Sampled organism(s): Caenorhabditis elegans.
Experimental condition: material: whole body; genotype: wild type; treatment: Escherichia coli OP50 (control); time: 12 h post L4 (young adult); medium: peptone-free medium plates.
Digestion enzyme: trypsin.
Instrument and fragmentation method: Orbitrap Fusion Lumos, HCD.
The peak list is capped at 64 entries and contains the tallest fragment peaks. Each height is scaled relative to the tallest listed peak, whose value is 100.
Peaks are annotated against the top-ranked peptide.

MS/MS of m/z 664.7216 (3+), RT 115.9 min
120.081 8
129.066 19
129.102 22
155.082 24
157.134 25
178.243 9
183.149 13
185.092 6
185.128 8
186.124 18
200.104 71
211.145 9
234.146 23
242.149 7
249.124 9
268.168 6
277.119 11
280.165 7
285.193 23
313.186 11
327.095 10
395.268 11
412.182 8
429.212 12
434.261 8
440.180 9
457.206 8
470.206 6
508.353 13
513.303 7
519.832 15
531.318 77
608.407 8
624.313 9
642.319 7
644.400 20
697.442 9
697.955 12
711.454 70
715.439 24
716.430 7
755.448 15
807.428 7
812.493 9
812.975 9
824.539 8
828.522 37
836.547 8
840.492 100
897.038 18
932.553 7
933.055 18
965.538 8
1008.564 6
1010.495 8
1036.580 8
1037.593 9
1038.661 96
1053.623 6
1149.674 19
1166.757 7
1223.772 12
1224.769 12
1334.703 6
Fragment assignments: y2 +SK 234.15, y4 +SI 434.26, y5 +P 531.32, y6 +L 644.40, y7 +A 715.44, y8 +I 828.52, y10 +PI 1038.66, y10^2 519.83, y11 +K 1166.76, y12 +G 1223.77, y14^2 +GL 697.44, y17^2 +GND 840.49, y18^2 +I 897.04, y19^2 +A 932.55, b2 +GA 129.07, b3 +A 200.10, b4 +I 313.19, y1-18 129.10, y5-18 513.30, a4 285.19, AI-28 internal 157.13, PI-28 internal 183.15, PS internal 185.09, AI internal 185.13, GK internal 186.12, PI internal 211.15, AIG internal 242.15, PIIA internal 395.27, PIIAL internal 508.35, y12 isotope 1224.77
Best candidate: GAAIGNDGLGKPIIALPSISK, probability 99%
PTMs: none
Calculated monoisotopic mass: 1991.1415 Da
Precursor error: +0.7 ppm
Intensity explained: 66%
Bonds covered: 13 of 20
Protein match: Acetyl-CoA hydrolase (acer-1, Q18599)
Location: 377-397
Precursor neutral mass: 1991.143 Da
Residues the ladder does not order: G1-A2, G5-D7, G8-L9, P12-I13, S18-I19, S20-K21